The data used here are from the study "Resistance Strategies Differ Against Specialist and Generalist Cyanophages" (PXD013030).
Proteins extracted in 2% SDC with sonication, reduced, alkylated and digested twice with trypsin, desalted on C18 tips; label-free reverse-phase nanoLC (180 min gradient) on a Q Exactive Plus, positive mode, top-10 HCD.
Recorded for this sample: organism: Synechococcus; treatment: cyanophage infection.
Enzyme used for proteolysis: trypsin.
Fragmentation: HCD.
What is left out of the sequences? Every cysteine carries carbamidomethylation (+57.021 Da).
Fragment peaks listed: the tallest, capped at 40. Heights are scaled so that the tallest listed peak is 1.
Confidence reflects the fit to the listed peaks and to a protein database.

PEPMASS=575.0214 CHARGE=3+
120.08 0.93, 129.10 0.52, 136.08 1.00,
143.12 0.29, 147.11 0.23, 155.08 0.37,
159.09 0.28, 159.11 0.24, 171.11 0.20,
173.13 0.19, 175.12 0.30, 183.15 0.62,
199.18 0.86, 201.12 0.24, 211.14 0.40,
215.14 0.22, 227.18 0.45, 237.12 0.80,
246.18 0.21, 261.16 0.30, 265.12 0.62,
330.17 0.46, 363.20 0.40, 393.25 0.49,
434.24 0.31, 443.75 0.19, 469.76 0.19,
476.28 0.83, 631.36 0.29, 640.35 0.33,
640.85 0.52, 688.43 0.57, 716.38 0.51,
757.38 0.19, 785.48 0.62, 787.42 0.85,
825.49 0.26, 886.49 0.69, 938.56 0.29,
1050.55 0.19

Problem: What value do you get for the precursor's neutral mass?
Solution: The value is 1722.042 Da, the product of (m/z − 1.00728) and 3.

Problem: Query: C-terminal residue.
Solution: Arginine, i.e. R.

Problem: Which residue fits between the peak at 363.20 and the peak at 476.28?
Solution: Gap 113.08: leucine or isoleucine (L/I), residue mass 113.08.

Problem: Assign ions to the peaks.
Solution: 175.12 [y_1 +R] | 363.20 [y_3 +TS] | 476.28 [y_4 +L] | 688.43 [y_6 +LV] | 785.48 [y_7 +P] | 393.25 [y_7^2] | 227.18 [b_2 +LL] | 825.49 [b_7] | 938.56 [b_8 +L] | 199.18 [a_2]

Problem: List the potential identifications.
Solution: LLNQKLDLPLVLTSR [firm]

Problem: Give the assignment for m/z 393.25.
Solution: m/z 393.25 = y_7^2; the last 7 residues (PLVLTSR), charge 2+.

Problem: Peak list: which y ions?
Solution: y1, y3, y4, y6 and y7.

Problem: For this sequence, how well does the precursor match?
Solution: The calculated m/z is 575.0207, so the error is +1.2 ppm.

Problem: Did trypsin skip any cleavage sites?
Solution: Yes: after K5 (1 in all).